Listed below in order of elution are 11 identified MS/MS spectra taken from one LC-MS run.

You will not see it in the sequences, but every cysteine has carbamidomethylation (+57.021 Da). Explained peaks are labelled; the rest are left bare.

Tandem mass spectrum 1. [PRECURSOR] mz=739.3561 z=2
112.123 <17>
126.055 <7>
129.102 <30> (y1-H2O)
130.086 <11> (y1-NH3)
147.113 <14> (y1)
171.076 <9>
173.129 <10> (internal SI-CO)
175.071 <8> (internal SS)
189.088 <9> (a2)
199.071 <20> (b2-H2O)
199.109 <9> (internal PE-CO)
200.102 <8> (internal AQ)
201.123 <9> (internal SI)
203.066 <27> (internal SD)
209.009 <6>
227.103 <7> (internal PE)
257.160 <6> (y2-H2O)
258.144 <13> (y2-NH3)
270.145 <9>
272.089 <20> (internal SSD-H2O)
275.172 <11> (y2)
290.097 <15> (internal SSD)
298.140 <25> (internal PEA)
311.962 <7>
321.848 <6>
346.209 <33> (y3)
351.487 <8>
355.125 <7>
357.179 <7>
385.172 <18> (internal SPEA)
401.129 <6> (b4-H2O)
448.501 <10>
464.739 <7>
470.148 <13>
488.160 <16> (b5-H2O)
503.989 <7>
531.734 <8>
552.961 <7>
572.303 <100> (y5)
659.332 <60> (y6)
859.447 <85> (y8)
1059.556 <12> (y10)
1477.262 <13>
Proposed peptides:
* ESSDSISLSPEAQK (0.99)

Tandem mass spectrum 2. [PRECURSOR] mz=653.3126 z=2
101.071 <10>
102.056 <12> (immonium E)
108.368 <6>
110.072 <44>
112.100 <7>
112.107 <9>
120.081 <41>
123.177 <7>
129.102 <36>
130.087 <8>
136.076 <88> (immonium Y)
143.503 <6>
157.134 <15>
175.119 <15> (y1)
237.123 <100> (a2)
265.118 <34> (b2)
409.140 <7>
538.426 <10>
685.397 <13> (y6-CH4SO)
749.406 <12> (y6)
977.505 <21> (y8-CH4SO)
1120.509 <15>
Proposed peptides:
* TYYETINM(ox)VR (0.90)

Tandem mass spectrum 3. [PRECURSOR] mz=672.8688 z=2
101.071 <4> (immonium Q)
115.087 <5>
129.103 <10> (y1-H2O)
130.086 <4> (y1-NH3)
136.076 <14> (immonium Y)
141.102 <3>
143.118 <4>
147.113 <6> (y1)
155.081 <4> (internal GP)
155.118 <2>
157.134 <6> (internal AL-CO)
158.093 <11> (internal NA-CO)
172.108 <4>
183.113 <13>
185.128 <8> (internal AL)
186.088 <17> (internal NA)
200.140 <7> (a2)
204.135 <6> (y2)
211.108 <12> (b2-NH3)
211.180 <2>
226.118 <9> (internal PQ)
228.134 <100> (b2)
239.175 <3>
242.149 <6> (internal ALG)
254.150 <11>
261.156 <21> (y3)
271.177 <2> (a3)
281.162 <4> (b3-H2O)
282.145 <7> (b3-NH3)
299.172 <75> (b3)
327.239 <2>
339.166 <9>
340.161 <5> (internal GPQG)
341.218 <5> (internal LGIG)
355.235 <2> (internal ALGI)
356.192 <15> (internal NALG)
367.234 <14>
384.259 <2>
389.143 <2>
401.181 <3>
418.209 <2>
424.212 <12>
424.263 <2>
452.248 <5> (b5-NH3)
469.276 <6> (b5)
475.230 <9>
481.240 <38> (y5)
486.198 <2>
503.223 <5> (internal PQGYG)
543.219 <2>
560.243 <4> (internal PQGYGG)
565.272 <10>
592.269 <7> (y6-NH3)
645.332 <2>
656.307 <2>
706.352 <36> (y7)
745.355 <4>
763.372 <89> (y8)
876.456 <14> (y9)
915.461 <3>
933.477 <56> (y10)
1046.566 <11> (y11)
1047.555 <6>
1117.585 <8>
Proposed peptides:
* INALGIGPQGYGGK (0.99)

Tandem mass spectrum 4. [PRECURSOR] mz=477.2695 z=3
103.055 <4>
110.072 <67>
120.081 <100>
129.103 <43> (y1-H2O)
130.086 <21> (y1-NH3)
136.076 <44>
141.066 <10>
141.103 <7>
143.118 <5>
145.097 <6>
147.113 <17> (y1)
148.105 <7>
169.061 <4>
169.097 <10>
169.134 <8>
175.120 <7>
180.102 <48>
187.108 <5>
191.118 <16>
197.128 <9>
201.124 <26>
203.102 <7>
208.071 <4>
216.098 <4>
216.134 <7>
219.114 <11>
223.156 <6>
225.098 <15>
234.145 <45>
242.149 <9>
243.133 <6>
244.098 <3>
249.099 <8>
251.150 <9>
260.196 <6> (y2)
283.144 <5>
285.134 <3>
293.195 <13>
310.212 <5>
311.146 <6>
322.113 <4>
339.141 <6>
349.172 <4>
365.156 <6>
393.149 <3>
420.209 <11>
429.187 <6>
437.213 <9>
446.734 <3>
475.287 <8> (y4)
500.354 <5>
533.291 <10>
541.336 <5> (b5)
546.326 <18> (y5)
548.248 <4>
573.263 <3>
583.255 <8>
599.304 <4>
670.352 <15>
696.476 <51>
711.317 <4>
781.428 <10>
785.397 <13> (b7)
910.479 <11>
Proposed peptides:
* KIEGLEDVASQLK (0.90)
Probable co-eluting peptide: ANSHFATAFYQHLADSK (4+), giving y2 at 234.145, y3 at 349.172, y4 at 420.209, y5 at 533.291, y6 at 670.352

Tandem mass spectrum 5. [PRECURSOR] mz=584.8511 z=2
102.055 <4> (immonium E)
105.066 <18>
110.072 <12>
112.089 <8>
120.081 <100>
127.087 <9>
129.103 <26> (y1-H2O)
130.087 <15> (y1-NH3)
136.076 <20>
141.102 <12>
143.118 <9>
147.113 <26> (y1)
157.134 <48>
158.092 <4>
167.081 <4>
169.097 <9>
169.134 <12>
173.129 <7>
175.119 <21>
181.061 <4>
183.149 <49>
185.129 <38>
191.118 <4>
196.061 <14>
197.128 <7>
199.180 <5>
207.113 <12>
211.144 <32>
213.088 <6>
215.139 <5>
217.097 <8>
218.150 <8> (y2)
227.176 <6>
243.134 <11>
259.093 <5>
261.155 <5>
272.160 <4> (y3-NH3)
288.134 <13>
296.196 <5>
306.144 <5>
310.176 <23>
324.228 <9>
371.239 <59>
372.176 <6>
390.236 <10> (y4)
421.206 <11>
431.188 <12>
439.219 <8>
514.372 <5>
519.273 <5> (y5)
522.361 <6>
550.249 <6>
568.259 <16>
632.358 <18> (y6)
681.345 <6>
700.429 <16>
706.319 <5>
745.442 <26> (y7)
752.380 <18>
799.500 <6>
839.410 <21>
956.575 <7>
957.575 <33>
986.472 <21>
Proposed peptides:
* NVPIILETAAK (0.90)
Probable co-eluting peptide: IAFSAIEEYK (2+), giving b2 at 185.129, y2 at 310.176, y3 at 439.219, y4 at 568.259, y5 at 681.345, y6 at 752.380, y7 at 839.410

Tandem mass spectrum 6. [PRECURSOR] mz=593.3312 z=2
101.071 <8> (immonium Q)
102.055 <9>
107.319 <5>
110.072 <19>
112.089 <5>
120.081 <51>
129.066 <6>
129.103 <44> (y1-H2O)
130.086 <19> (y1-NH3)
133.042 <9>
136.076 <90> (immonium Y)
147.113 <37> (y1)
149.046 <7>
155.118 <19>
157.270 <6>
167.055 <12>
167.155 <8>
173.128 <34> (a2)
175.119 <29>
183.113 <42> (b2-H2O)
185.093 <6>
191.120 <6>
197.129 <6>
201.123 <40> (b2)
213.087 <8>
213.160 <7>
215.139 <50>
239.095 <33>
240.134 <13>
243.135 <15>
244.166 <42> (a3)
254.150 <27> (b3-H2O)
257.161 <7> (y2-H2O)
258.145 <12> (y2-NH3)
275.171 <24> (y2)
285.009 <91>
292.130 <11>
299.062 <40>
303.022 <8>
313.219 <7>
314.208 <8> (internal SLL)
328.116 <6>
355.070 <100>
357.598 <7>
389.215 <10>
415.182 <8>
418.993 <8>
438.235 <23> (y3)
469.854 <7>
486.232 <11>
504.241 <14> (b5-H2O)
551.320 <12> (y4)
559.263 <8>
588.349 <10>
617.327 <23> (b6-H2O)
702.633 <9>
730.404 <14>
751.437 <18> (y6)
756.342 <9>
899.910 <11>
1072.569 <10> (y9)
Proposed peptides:
* LSAYSLLYQK (0.99)

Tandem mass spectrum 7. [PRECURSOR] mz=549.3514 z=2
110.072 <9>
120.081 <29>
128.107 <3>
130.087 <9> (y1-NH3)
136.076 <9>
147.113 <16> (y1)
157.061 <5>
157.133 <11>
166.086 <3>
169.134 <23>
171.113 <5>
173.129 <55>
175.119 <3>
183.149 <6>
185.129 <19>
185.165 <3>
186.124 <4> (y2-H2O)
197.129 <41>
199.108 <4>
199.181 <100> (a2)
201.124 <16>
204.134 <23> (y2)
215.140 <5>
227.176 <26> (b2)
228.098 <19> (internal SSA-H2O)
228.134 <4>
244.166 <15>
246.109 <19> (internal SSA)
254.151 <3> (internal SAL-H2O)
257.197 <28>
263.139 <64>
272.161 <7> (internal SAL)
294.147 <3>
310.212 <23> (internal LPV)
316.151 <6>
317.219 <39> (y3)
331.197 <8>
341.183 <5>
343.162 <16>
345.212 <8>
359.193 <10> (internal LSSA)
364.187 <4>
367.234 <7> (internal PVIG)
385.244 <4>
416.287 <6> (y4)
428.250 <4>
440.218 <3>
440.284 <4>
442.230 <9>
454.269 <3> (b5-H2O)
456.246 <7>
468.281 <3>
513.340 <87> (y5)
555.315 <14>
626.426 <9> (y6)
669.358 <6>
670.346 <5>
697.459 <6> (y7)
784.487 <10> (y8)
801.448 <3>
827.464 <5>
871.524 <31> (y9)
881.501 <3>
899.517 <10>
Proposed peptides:
* LLSSALPVIGK (0.99)

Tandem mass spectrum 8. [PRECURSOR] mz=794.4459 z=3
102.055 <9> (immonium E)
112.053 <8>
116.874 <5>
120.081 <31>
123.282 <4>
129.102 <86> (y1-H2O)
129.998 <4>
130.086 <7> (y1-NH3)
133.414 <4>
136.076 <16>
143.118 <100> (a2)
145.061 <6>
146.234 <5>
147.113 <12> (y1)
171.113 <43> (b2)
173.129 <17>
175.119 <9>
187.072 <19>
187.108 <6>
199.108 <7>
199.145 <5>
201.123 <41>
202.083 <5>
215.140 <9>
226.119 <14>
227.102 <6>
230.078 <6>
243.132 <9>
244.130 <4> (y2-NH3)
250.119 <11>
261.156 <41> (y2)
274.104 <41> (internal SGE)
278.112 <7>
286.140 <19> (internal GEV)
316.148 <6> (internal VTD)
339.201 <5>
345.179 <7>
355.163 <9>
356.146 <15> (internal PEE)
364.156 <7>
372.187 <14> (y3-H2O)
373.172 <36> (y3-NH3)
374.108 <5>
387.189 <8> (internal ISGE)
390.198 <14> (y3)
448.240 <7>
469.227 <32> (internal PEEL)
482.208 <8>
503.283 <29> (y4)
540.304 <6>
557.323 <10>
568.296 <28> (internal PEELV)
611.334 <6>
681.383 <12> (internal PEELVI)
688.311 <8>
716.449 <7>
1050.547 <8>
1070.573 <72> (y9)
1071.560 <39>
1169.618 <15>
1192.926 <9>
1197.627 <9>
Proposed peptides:
* GLISGEVVTDIKVPEELVIENK (0.90)

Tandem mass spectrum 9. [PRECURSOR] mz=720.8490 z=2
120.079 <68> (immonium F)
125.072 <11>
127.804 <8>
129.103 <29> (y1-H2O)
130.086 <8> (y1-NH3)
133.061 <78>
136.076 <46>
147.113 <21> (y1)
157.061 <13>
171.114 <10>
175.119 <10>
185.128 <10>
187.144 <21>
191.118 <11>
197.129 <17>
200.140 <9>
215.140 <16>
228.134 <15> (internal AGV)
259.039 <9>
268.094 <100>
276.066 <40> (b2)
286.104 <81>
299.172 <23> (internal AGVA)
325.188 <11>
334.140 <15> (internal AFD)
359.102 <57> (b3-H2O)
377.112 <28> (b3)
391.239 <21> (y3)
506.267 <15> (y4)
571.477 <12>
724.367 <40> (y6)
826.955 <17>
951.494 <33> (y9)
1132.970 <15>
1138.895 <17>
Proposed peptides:
* DCTIAGVAFDMLK (0.99)

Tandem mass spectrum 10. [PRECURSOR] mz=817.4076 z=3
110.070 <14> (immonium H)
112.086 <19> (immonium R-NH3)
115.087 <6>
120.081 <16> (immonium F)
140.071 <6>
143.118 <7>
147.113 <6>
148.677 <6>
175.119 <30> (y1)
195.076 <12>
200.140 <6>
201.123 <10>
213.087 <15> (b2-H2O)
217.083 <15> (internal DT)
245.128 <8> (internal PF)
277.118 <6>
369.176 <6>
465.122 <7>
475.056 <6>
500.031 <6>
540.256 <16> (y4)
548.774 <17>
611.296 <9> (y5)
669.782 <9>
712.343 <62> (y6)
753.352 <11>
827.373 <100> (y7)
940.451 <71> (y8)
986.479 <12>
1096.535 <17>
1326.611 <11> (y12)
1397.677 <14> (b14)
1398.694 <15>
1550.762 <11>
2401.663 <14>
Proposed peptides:
* ETAPFVHLGATSADILDTAFSMR (0.90)

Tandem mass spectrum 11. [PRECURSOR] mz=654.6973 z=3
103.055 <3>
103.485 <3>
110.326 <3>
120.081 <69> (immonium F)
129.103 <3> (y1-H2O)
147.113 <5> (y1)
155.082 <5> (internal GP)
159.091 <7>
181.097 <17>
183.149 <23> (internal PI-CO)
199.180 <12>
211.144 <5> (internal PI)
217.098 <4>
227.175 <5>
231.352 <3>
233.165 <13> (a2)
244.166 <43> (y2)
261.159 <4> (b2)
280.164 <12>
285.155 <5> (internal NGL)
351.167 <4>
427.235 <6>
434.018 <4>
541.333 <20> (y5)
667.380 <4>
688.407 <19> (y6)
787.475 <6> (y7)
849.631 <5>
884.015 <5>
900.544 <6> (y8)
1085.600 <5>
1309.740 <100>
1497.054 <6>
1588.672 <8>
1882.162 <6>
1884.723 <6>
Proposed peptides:
* LFENGLFSGPIVFPTVPK (0.90)

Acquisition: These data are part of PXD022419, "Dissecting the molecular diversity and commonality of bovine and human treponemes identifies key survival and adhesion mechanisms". Recorded for this sample: organism: Treponema pedis; material: cell pellet. Proteolysis was carried out with trypsin. Spectra were acquired on Q Exactive.